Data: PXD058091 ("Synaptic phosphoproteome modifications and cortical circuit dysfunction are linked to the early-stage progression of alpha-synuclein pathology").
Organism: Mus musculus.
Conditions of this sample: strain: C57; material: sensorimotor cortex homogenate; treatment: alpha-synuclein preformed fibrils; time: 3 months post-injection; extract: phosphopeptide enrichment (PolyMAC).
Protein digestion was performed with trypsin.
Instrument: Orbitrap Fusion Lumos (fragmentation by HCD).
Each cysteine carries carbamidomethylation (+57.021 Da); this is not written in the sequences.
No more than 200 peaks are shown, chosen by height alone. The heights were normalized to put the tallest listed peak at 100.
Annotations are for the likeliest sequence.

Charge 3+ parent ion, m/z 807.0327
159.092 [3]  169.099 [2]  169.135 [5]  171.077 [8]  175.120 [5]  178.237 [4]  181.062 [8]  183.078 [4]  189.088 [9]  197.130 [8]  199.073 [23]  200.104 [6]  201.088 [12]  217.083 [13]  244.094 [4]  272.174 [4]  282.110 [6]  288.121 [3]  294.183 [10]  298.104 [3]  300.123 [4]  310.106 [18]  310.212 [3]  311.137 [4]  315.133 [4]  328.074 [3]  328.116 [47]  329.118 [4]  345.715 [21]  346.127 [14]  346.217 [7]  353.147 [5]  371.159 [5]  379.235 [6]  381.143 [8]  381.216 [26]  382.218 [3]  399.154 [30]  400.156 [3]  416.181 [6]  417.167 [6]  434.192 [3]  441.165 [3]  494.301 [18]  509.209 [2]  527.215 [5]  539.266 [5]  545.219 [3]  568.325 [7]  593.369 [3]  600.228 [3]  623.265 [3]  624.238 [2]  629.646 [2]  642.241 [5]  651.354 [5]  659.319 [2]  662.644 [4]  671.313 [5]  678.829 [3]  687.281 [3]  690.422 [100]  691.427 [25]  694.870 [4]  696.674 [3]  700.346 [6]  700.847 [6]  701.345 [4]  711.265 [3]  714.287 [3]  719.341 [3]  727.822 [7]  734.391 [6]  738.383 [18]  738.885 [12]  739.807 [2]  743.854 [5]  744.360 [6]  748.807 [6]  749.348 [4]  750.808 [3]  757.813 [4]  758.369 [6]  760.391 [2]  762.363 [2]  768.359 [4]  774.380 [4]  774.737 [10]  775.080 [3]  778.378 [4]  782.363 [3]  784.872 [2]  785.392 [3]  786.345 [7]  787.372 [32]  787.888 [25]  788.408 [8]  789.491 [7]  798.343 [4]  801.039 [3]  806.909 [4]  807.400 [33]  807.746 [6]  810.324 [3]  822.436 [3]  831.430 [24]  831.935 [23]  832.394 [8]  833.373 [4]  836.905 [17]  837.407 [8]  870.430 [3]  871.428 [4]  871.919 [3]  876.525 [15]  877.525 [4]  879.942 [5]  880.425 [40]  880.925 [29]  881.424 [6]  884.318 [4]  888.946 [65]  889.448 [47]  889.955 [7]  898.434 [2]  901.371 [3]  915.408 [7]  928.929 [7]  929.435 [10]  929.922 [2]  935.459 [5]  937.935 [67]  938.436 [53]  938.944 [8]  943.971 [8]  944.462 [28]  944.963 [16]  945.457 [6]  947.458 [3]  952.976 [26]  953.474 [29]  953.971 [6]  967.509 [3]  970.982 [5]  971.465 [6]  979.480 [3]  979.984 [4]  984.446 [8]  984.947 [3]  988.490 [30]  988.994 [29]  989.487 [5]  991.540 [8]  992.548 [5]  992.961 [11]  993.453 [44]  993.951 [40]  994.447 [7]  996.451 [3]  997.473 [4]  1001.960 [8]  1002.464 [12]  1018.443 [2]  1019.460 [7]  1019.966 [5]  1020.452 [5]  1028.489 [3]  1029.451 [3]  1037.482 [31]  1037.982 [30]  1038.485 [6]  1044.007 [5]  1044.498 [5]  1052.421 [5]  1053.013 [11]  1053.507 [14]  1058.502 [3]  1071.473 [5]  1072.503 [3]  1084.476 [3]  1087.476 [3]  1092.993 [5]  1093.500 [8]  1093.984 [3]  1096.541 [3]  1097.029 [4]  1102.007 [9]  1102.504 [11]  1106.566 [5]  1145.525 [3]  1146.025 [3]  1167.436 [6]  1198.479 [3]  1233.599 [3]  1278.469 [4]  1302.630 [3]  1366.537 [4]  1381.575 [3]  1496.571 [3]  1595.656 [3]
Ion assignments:
294.183: y2+ +FK
381.216: y3+ +S
494.301: y4+ +I
593.369: y5+ +V
690.422: y6+ +P
345.715: y6++
789.491: y7+ +V
876.525: y8+ +S
743.854: y13++
787.372: y14++ +S
836.905: y15++ +V
880.425: y16++ +S
937.935: y17++ +D
1001.960: y18++ +Q
1037.482: y19++ +A
1102.007: y20++ +E
1145.525: y21++ +S
217.083: b2+ +ES
346.127: b3+ +E
417.167: b4+ +A
545.219: b5+ +Q
694.870: y13-H3PO4++
738.383: y14-H3PO4++
831.430: y16-H3PO4++
888.946: y17-H3PO4++
928.929: y17-H2O++
952.976: y18-H3PO4++
992.961: y18-H2O++
993.453: y18-NH3++
988.490: y19-H3PO4++
1028.489: y19-H2O++
1053.013: y20-H3PO4++
1092.993: y20-H2O++
1093.500: y20-NH3++
1096.541: y21-H3PO4++
199.073: b2-H2O+
328.116: b3-H2O+
399.154: b4-H2O+
527.215: b5-H2O+
642.241: b6-H2O+
1071.473: b10-H2O+
189.088: a2+
774.380: precursor-H3PO4+++
169.135: int(VP-CO)
183.078: int(EA-H2O)
197.130: int(VP)
200.104: int(AQ)
201.088: int(EA)
244.094: int(QD)
288.121: int(SEA)
310.212: int(PVI)
315.133: int(AQD)
416.181: int(SEAQ)
329.118: b3-H2O+ 13C
346.217: y6++ 13C
382.218: y3+ 13C
400.156: b4-H2O+ 13C
691.427: y6+ 13C
738.885: y14-H3PO4++ 13C
744.360: y13++ 13C
831.935: y16-H3PO4++ 13C
837.407: y15++ 13C
877.525: y8+ 13C
880.925: y16++ 13C
881.424: y16++ 13C2
889.448: y17-H3PO4++ 13C
889.955: y17-H3PO4++ 13C2
929.435: y17-H2O++ 13C
938.436: y17++ 13C
938.944: y17++ 13C2
953.474: y18-H3PO4++ 13C
953.971: y18-H3PO4++ 13C2
988.994: y19-H3PO4++ 13C
989.487: y19-H3PO4++ 13C2
993.951: y18-NH3++ 13C
994.447: y18-NH3++ 13C2
1002.464: y18++ 13C
1037.982: y19++ 13C
1038.485: y19++ 13C2
1053.507: y20-H3PO4++ 13C
1102.504: y20++ 13C
1146.025: y21++ 13C
Peptide: ESEAQDSVSRGS[+79.9663]DDSVPVISFK
Estimated confidence: 85%
Alternatives: ESEAQDSVS[+79.9663]RGSDDSVPVISFK - 10%
The peaks do not settle the modification site.
Chemical formula: C97H156N27O43P
Calculated mass: 2418.0588 Da
Mass error: +7.2 ppm
Matched intensity: 69%
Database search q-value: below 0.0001
From protein: Ribosomal protein S6 kinase delta-1 (Rps6kc1, Q8BLK9)
Protein positions: 647-668
Protein's organism: Mus musculus
Observed mass: 2418.076 Da